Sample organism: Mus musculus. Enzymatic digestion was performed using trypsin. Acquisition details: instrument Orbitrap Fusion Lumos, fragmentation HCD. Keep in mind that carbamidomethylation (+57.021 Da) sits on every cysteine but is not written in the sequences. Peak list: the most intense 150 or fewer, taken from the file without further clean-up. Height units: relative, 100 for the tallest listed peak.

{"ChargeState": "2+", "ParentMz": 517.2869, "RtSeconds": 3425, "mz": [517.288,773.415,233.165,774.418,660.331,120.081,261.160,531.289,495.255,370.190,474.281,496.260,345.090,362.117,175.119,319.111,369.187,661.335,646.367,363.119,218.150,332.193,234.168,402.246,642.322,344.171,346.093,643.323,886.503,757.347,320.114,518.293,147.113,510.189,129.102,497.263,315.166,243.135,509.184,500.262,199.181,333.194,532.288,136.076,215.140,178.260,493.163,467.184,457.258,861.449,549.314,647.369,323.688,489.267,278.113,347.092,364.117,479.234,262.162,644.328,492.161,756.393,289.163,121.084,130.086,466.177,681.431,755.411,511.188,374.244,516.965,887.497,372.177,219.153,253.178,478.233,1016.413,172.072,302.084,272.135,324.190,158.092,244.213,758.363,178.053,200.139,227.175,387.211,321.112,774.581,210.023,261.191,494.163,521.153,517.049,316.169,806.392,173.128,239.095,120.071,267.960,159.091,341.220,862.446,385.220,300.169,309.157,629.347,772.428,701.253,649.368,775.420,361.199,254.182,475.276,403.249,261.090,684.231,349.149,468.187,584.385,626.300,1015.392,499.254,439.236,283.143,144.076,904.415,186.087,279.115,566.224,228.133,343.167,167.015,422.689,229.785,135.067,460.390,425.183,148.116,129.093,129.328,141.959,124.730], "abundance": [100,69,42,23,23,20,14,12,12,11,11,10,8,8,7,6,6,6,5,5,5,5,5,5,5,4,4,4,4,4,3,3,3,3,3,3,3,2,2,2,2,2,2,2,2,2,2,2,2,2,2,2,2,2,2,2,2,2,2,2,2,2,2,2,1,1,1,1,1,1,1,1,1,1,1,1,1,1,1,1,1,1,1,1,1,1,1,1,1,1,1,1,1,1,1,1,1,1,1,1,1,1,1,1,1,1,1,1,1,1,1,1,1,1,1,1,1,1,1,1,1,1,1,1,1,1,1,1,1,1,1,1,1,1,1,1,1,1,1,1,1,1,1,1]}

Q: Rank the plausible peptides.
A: FILEEINR, probability 99%

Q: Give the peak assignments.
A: y1 (175.119), y2 (289.163), y3 (402.246), y4 (531.289), y5 (660.331), y6 (773.415), y6^2 (387.211), y7 (886.503), b2 (261.160), b3 (374.244), y1-NH3 (158.092), y2-NH3 (272.135), y3-NH3 (385.220), y5-H2O (642.322), y6-H2O (755.411), y6-NH3 (756.393), a2 (233.165), prec^2 (517.288), internal IL-CO (199.181), internal IN-CO (200.139), internal LE-CO (215.140), internal IL (227.175), internal IN (228.133), internal LE (243.135), internal LEE (372.177), imm(F) (120.081), imm(F) M+1 (121.084), a2 M+1 (234.168), b2 M+1 (262.162), y3 M+1 (403.249), y4 M+1 (532.288), y5 M+1 (661.335), y6 M+1 (774.418), y6 M+2 (775.420)